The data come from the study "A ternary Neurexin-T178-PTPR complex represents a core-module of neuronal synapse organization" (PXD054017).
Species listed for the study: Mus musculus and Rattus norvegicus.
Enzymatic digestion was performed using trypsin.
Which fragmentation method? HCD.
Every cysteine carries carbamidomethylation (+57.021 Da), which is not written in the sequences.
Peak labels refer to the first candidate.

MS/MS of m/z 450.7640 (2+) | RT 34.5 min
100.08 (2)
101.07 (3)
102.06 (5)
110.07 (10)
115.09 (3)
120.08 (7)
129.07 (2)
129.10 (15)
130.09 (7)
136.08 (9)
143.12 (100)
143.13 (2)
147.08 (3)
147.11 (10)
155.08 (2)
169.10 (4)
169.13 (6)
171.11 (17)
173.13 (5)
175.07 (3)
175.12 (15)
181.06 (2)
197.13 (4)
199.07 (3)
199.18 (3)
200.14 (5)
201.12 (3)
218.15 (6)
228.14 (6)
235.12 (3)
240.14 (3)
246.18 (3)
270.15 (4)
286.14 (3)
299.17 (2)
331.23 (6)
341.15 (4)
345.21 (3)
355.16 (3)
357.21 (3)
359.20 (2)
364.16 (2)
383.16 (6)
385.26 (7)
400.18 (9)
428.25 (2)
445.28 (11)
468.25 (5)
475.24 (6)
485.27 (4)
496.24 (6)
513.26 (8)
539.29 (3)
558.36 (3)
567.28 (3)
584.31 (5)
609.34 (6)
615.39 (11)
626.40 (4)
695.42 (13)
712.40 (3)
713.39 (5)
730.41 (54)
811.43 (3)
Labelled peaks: 129.10 -> y1-H2O, 130.09 -> y1-NH3, 143.12 -> a2, 147.11 -> y1, 171.11 -> b2, 200.14 -> y2-H2O, 201.12 -> y2-NH3, 218.15 -> y2, 228.14 -> int IN, 286.14 -> b3, 299.17 -> int NLA, 331.23 -> y3, 400.18 -> int N[Deamidated]GIN, 428.25 -> y4-NH3, 445.28 -> y4, 558.36 -> y5, 615.39 -> y6, 713.39 -> y7-NH3, 730.41 -> y7
Suggested sequence: AVN[Deamidated]GINLAK
Confidence in the match: very high, 99%
Also possible: none close
Modified residues: deamidation on N3; Calculated monoisotopic mass: 899.5076 Da; Error: +6.5 ppm; Share of listed intensity explained: 57%; Backbone bonds with an ion: 7 of 8; Neutral mass: 899.513 Da